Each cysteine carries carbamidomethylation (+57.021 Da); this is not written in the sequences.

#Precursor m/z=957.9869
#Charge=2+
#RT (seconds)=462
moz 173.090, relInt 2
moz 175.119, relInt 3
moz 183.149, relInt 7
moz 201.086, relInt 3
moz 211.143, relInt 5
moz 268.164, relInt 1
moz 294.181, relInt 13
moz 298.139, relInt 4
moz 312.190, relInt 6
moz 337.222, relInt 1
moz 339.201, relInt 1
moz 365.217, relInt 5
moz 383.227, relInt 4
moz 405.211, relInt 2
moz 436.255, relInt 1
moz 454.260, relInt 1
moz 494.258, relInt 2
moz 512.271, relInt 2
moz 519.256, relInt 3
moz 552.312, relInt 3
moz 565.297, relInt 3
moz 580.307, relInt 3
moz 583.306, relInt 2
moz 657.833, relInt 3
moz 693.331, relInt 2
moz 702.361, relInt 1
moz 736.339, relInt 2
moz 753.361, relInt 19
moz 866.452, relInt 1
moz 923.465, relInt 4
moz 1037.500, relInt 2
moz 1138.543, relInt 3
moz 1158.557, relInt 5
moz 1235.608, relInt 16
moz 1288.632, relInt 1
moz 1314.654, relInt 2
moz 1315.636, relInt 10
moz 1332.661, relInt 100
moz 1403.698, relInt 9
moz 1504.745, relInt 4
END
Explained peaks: y1 +R = 175.119; y6 = 753.361; y7 +L = 866.452; y8 +G = 923.465; y9 +N = 1037.500; y11 +PT = 1235.608; y12 +P = 1332.661; y13 +A = 1403.698; y14 +T = 1504.745; b2 +AE = 201.086; b3 +P = 298.139; b5 +LT = 512.271; b6 +A = 583.306; y6-NH3 = 736.339; y12-H2O = 1314.654; y12-NH3 = 1315.636; y12-H2O++ = 657.833; b5-H2O = 494.258; b6-H2O = 565.297; a2 = 173.090; int PL-CO = 183.149; int PL = 211.143; int GLP = 268.164; int PLT-H2O = 294.181; int PLT = 312.190; int PLTA = 383.227; int PPTNGL = 580.307
Best match: AEPLTAPPTNGLPHTQDR - 99%
Modified residues: none
Molecular formula: C82H131N25O28
Explained intensity: 89%
Bonds covered: 11 of 17
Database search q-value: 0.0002
Order taken from the database: A1-E2, P8-T9, P13-D17

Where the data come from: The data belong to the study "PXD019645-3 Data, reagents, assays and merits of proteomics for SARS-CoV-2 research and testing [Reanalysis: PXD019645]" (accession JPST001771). The digestion used trypsin. Analysis was carried out on Orbitrap Fusion Lumos.